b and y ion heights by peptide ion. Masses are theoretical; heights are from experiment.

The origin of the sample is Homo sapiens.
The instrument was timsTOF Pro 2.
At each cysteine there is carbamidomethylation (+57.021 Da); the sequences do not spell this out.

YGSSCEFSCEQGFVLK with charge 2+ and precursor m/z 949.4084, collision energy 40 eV
<pre>
    260.197,"100" = y(2)
    831.298,"87" = b(7)
    691.414,"74" = y(6)
    563.355,"66" = y(5)
    1638.620,"63" = b(14)
    1214.587,"59" = y(10)
    395.156,"54" = b(4)
    506.334,"50" = y(4)
    555.187,"38" = b(5)
    1539.552,"38" = b(13)
    820.456,"37" = y(7)
    1067.519,"37" = y(9)
    1590.693,"37" = y(13)
    980.487,"35" = y(8)
    359.265,"32" = y(3)
    1335.462,"29" = b(11)
    1343.630,"18" = y(11)
    308.124,"16" = b(3)
    684.229,"16" = b(6)
    918.330,"16" = b(8)
    1207.403,"15" = b(10)
</pre>

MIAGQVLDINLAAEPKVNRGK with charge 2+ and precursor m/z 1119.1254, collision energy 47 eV
<pre>
    600.317,"100" = b(6)
    1069.611,"94" = y(10)
    828.428,"86" = b(8)
    798.494,"73" = y(7)
    501.249,"69" = b(5)
    474.278,"43" = y(4)
    1296.738,"33" = y(12)
    713.401,"22" = b(7)
</pre>

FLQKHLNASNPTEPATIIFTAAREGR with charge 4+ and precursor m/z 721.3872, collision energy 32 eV
<pre>
    659.358,"100" = y(6)
    789.407,"85" = b(14)++
    577.309,"58" = b(10)++
    454.241,"51" = y(8)++
    676.359,"45" = b(12)++
    952.536,"36" = b(8)
    1153.611,"18" = b(10)
</pre>

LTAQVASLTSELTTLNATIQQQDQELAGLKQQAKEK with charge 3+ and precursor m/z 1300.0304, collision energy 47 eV
<pre>
    1185.125,"100" = y(21)++
    1292.190,"68" = y(23)++
    1614.359,"60" = y(29)++
    784.456,"46" = b(8)
    1557.818,"44" = y(28)++
    584.340,"39" = b(6)
    1657.875,"29" = y(30)++
    972.584,"15" = y(8)
    1529.842,"15" = b(15)
    972.536,"14" = b(10)
    1342.714,"14" = y(24)++
</pre>

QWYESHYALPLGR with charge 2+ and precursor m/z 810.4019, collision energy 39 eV
<pre>
    789.462,"100" = y(7)
    626.398,"62" = y(6)
    442.277,"54" = y(4)
    926.521,"51" = y(8)
    478.208,"47" = b(3)
    1142.595,"44" = y(10)
    555.361,"42" = y(5)
    1305.659,"38" = y(11)
    232.140,"30" = y(2)
    1013.553,"29" = y(9)
    1178.526,"29" = b(9)
    831.342,"28" = b(6)
    345.224,"26" = y(3)
    1065.443,"22" = b(8)
    994.405,"16" = b(7)
    1491.738,"15" = y(12)
    315.145,"13" = b(2)
    607.251,"8" = b(4)
    694.283,"8" = b(5)
    1275.579,"7" = b(10)
</pre>

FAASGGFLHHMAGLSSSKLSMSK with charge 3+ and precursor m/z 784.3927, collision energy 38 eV
<pre>
    513.251,"100" = b(10)++
    290.150,"90" = b(3)
    578.771,"86" = b(11)++
    219.113,"83" = b(2)
    1067.577,"72" = y(10)
    1031.514,"58" = y(20)++
    1103.033,"57" = b(22)++
    477.750,"52" = y(9)++
    614.290,"52" = b(12)++
    930.977,"49" = y(17)++
    1124.598,"44" = y(11)
    693.396,"38" = y(6)
    954.492,"30" = y(9)
    565.301,"27" = y(5)
    1102.551,"27" = y(22)++
    452.217,"23" = y(4)
    1463.734,"23" = y(14)
    987.998,"21" = y(19)++
    1067.033,"13" = y(21)++
    867.460,"12" = y(8)
    780.428,"11" = y(7)
    959.487,"11" = y(18)++
    1284.594,"11" = b(13)
</pre>

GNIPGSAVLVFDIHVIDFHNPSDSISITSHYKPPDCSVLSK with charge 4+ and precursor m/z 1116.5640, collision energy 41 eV
<pre>
    597.299,"100" = b(7)
    285.156,"87" = b(3)
    382.208,"85" = b(4)
    1517.742,"64" = y(13)
    1358.655,"53" = y(24)++
    1416.169,"24" = y(25)++
    439.230,"20" = b(5)
    526.262,"20" = b(6)
    1002.492,"18" = y(9)
    1122.084,"18" = b(21)++
</pre>

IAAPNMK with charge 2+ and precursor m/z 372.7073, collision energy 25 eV
<pre>
    489.249,"100" = y(4)
    560.286,"32" = y(5)
    278.153,"30" = y(2)
    392.196,"25" = y(3)
    631.323,"22" = y(6)
</pre>

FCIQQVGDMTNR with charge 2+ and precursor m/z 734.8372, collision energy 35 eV
<pre>
    308.106,"100" = b(2)
    421.190,"76" = b(3)
    693.298,"54" = y(6)
    1161.568,"41" = y(10)
    1048.484,"38" = y(9)
    390.210,"10" = y(3)
    833.397,"10" = b(7)
    920.425,"10" = y(8)
</pre>

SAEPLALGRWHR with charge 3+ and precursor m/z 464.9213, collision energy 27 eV
<pre>
    553.323,"100" = y(9)++
    617.844,"77" = y(10)++
    448.254,"54" = y(7)++
    504.796,"52" = y(8)++
    312.178,"43" = y(2)
    448.253,"42" = b(9)++
    356.194,"27" = y(5)++
    895.500,"27" = y(7)
    824.464,"17" = y(6)
    654.358,"16" = y(4)
    327.683,"15" = y(4)++
    653.362,"15" = y(11)++
    739.398,"14" = b(8)
    412.736,"7" = y(6)++
    498.257,"7" = y(3)
</pre>

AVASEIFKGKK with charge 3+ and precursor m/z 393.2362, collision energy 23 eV
<pre>
    504.298,"100" = y(9)++
    607.393,"79" = y(5)
    460.324,"61" = y(4)
    425.263,"56" = y(7)++
    849.519,"42" = y(7)
    936.551,"39" = y(8)
    332.229,"35" = y(3)
    468.779,"34" = y(8)++
    275.208,"32" = y(2)
    720.477,"27" = y(6)
    360.742,"18" = y(6)++
    458.225,"13" = b(5)
    1007.588,"13" = y(9)
</pre>

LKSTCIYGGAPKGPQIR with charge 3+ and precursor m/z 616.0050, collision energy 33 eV
<pre>
    490.785,"100" = y(10)++
    980.564,"100" = y(10)
    570.336,"86" = y(5)
    572.317,"86" = y(11)++
    795.484,"73" = y(7)
    349.719,"63" = y(6)++
    1143.627,"59" = y(11)
    242.186,"56" = b(2)
    759.398,"55" = y(14)++
    398.245,"44" = y(7)++
    513.314,"42" = y(4)
    866.521,"40" = y(8)
    698.431,"36" = y(6)
    462.275,"36" = y(9)++
    708.874,"31" = y(13)++
    628.859,"23" = y(12)++
    923.542,"22" = y(9)
    1256.711,"22" = y(12)
    802.914,"19" = y(15)++
    329.218,"18" = b(3)
    866.962,"17" = y(16)++
    980.487,"9" = b(9)
    490.747,"8" = b(9)++
</pre>

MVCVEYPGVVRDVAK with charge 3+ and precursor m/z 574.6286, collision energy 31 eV
<pre>
    940.557,"100" = y(9)
    687.415,"42" = y(6)
    843.505,"38" = y(8)
    616.835,"36" = y(11)++
    317.218,"34" = y(3)
    746.385,"26" = y(13)++
    552.314,"24" = y(10)++
    470.782,"24" = y(9)++
    1232.663,"22" = y(11)
    588.346,"19" = y(5)
    666.370,"17" = y(12)++
    786.483,"17" = y(7)
    619.258,"16" = b(5)
    1103.621,"12" = y(10)
    391.147,"6" = b(3)
    788.387,"6" = b(14)++
</pre>

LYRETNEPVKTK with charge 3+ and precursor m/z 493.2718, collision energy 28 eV
<pre>
    248.160,"100" = y(2)
    475.324,"42" = y(4)
    663.346,"42" = b(5)
    562.298,"37" = b(4)
    572.377,"36" = y(5)
    453.719,"21" = b(7)++
    682.862,"21" = y(11)++
    376.255,"11" = y(3)
    777.389,"10" = b(6)
</pre>